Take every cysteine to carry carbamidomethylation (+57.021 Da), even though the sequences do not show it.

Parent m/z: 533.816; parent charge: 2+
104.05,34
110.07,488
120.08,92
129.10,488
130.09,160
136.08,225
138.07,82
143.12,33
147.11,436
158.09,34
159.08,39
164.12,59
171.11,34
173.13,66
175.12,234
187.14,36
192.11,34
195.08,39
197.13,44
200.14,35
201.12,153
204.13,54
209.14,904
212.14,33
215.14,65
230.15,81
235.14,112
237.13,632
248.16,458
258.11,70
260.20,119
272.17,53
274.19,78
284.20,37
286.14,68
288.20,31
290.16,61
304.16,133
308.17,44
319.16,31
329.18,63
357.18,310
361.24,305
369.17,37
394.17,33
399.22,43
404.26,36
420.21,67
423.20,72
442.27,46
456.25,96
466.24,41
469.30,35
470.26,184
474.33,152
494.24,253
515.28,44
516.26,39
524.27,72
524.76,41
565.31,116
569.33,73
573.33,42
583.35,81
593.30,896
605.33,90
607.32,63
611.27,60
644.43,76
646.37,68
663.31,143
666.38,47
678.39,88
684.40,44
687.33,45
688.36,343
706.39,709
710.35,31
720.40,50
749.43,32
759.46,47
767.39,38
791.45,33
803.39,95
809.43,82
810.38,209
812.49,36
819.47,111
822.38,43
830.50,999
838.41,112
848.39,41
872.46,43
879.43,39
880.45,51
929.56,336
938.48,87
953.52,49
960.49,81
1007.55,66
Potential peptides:
1. HVADAVILTK, probability 99%
Formula: C48H83N13O14; Backbone bonds with an ion: 9 of 9; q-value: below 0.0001; Precursor neutral mass: 1065.617 Da; Stretches of unproven order: none
Peak annotations:
immonium H: 110.07
y1-H2O+: 129.10
y1-NH3+: 130.09
internal-VA-CO: 143.12
y1+: 147.11
internal-VA: 171.11
internal-LT-CO: 187.14
internal-LT-H2O: 197.13
a2+: 209.14
internal-LT: 215.14
y2-H2O+: 230.15
b2+: 237.13
y2+: 248.16
internal-ADA: 258.11
internal-AVI: 284.20
b3-H2O+: 290.16
b3+: 308.17
internal-VADA: 357.18
y3+: 361.24
internal-DAVI: 399.22
b4+: 423.20
a5+: 466.24
y4+: 474.33
b5+: 494.24
a6+: 565.31
b6+: 593.30
y6+: 644.43
a7+: 678.39
b7+: 706.39
y7+: 759.46
y8-H2O+: 812.49
b8+: 819.47
y8+: 830.50
y9+: 929.56

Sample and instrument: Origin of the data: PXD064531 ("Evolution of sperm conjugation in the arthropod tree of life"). Conditions of this sample: organism: Cuerna striata; material: spermatostyles (pooled from several males); extract: SDS-PAGE gel slice, in-gel tryptic digest; fraction: gel slice 2. Cleavage enzyme: trypsin. Acquired on Orbitrap Fusion Lumos.